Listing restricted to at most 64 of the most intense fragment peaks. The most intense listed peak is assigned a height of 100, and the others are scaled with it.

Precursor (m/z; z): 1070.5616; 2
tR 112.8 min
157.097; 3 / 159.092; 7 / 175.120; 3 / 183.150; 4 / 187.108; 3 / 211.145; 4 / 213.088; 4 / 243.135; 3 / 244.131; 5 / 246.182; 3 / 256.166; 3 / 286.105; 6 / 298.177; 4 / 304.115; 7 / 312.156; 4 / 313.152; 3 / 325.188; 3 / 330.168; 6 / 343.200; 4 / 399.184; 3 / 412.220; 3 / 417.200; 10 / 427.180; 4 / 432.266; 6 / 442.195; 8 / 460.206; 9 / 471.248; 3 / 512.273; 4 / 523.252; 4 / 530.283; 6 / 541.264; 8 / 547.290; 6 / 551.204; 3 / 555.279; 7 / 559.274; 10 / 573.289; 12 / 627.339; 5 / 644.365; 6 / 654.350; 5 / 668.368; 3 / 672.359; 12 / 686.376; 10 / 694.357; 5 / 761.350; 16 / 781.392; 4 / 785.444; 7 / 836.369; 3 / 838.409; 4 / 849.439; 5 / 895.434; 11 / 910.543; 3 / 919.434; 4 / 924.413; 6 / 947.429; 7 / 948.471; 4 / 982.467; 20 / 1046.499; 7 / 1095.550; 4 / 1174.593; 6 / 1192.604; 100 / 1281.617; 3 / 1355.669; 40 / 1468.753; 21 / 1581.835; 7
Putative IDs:
#1 VGVSSEILYPISGGSFDWVK (prob. 0.90)
Modifications: none; Cleavages seen: 16 of 19; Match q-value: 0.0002; Source protein: Peptidase M14 domain-containing protein (A0A8R2GCB3); Protein's organism: Bombyx mori; Residues the ladder does not order: V1-G2, S5-E6, V19-K20
Peak identities: 157.097 b2, 159.092 Imm-W, 183.150 int. PI-CO, 187.108 int. VS, 211.145 int. PI, 243.135 int. EI, 244.131 int. GVS, 246.182 y2, 256.166 b3, 286.105 int. SSE-H2O, 298.177 int. PIS, 304.115 int. SSE, 312.156 int. SEI-H2O, 325.188 b4-H2O, 330.168 int. SEI, 343.200 b4, 412.220 b5-H2O, 417.200 int. SSEI, 432.266 y3, 541.264 b6-H2O, 547.290 y4, 559.274 b6, 644.365 a7, 654.350 b7-H2O, 672.359 b7, 694.357 y5, 781.392 y6, 785.444 b8, 838.409 y7, 895.434 y8, 982.467 y9, 1095.550 y10, 1174.593 y11-H2O, 1192.604 y11, 1355.669 y12, 1468.753 y13, 1581.835 y14

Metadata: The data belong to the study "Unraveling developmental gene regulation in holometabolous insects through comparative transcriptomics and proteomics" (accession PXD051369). The sample was prepared from Bombyx mori. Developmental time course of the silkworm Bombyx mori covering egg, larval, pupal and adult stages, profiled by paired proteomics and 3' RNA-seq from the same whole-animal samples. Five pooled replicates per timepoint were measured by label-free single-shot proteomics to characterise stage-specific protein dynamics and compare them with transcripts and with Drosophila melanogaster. Sample conditions: material: whole animal; time: pupa, day 3 post-pupation; stage: pupa. Protease for the digest: trypsin. MS/MS on Orbitrap Exploris 480, fragmentation by HCD.